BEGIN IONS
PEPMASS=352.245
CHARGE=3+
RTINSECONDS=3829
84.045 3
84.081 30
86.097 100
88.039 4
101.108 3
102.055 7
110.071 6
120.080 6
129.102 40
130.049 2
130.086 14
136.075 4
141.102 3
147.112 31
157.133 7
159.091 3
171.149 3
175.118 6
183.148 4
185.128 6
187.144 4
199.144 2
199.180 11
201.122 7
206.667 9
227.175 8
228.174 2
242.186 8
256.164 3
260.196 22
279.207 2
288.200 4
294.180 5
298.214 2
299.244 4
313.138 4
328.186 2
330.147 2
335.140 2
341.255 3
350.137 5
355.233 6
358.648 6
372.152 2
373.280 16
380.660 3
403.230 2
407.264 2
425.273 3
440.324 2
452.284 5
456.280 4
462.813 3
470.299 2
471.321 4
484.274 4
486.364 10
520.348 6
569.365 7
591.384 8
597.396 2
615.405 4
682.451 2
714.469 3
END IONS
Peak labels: imm(E-H2O) at 84.045 | imm(K-NH3) at 84.081 | imm(L/I) at 86.097 | imm(K) at 101.108 | imm(E) at 102.055 | y1-H2O at 129.102 | y1-NH3 at 130.086 | y1 at 147.112 | internal-VV-CO at 171.149 | y3++ at 187.144 | internal-VV at 199.144 | internal-LL-CO at 199.180 | internal-LL at 227.175 | b2 at 242.186 | y2 at 260.196 | internal-VVE at 328.186 | b3 at 341.255 | y3 at 373.280 | b4 at 440.324 | internal-KVVE at 456.280 | y8-NH3++ at 462.813 | y8++ at 471.321 | y4 at 486.364 | b5 at 569.365 | y5-H2O at 597.396 | y5 at 615.405 | b6 at 682.451 | y6 at 714.469
Call: IKVVELLLK (0.99)
Mods: none
Formula: C51H95N11O12
Bonds covered: 8 of 8
Residues whose order the peaks leave open: none

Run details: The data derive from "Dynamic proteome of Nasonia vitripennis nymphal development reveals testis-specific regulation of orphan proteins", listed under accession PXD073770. The analysed material came from Nasonia vitripennis. The peptides come from proteins digested with trypsin. The instrument used was Q Exactive HF.